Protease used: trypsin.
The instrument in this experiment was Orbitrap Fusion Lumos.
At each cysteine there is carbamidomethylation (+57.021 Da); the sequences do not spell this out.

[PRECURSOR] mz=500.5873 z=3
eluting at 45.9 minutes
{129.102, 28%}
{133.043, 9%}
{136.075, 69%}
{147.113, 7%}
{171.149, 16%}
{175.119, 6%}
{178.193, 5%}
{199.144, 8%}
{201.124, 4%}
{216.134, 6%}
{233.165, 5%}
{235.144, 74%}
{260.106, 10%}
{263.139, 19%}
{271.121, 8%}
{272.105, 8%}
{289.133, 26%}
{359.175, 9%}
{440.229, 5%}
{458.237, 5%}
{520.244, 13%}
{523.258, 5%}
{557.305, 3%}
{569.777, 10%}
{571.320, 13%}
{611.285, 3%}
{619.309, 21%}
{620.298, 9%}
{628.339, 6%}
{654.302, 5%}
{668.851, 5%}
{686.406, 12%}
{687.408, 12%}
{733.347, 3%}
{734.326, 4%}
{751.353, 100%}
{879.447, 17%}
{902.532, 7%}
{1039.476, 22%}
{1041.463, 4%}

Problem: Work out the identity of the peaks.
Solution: y1 +R = 175.119, y4 +SNF = 523.258, y5 +M = 654.302, y6 +P = 751.353, y7 +K = 879.447, y7^2 = 440.229, y8 +C = 1039.476, y8^2 = 520.244, y9^2 +V = 569.777, y10^2 +V = 619.309, y11^2 +V = 668.851, b2 +YV = 263.139, y6-H2O = 733.347, y6-NH3 = 734.326, a2 = 235.144, internal VV-CO = 171.149, internal VV = 199.144, internal VC = 260.106, internal CK = 289.133, internal VVC = 359.175, imm(C(cam)) = 133.043, imm(Y) = 136.075

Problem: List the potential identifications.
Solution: YVVVCKPMSNFR
How sure: very strong

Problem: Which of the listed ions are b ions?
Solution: b2.

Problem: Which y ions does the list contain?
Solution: y1, y4, y5, y6, y7, y8, y9, y10 and y11.

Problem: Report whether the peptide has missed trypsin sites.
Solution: Count: 0.

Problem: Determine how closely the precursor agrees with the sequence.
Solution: The mass error is -1.6 ppm, as the calculated m/z is 500.5881.